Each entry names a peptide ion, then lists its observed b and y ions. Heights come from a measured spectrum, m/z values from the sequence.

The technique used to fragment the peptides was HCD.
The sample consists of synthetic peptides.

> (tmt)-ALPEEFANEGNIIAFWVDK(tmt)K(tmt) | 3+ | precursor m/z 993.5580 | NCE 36
BEGIN PEAKS
[301.21, 78] <b1+>,
[367.27, 53] <y2++>,
[376.28, 86] <y1+>,
[414.29, 100] <b2+>,
[567.36, 22] <y5++>,
[640.39, 25] <b4+>,
[640.89, 19] <y6++>,
[676.41, 36] <y7++>,
[732.95, 19] <y8++>,
[769.43, 67] <b5+>,
[848.56, 39] <y3+>,
[916.50, 67] <b6+>,
[947.63, 44] <y4+>,
[987.53, 56] <b7+>,
[1101.58, 33] <b8+>,
[1133.71, 44] <y5+>,
[1230.62, 11] <b9+>,
[1280.78, 42] <y6+>,
[1283.19, 22] <y18++>,
[1351.81, 72] <y7+>,
[1401.68, 33] <b11+>,
[1464.90, 31] <y8+>
END PEAKS

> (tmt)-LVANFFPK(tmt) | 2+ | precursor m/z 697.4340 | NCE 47
BEGIN PEAKS
[343.25, 100] <b1+>,
[376.28, 44] <y1+>,
[442.32, 50] <b2+>,
[473.33, 93] <y2+>,
[513.36, 35] <b3+>,
[620.40, 10] <y3+>,
[627.40, 52] <b4+>,
[767.47, 3] <y4+>,
[774.47, 11] <b5+>,
[921.54, 2] <b6+>
END PEAKS

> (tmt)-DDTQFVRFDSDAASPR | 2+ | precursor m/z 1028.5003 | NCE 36
BEGIN PEAKS
[175.12, 13] <y1+>,
[272.17, 17] <y2+>,
[345.20, 13] <b1+>,
[359.20, 6] <y3+>,
[430.24, 4] <y4+>,
[460.22, 22] <b2+>,
[501.28, 100] <y5+>,
[561.27, 5] <b3+>,
[616.30, 2] <y6+>,
[677.34, 8] <b9++>,
[684.34, 2] <y12++>,
[689.33, 11] <b4+>,
[703.34, 43] <y7+>,
[720.85, 1] <b10++>,
[748.37, 3] <y13++>,
[778.36, 18] <b11++>,
[798.89, 55] <y14++>,
[813.88, 3] <b12++>,
[818.36, 5] <y8+>,
[836.40, 11] <b5+>,
[849.40, 5] <b13++>,
[856.41, 32] <y15++>,
[892.92, 4] <b14++>,
[935.47, 7] <b6+>,
[941.44, 4] <b15++>,
[965.43, 7] <y9+>,
[1091.57, 2] <b7+>,
[1353.66, 12] <b9+>,
[1555.72, 6] <b11+>
END PEAKS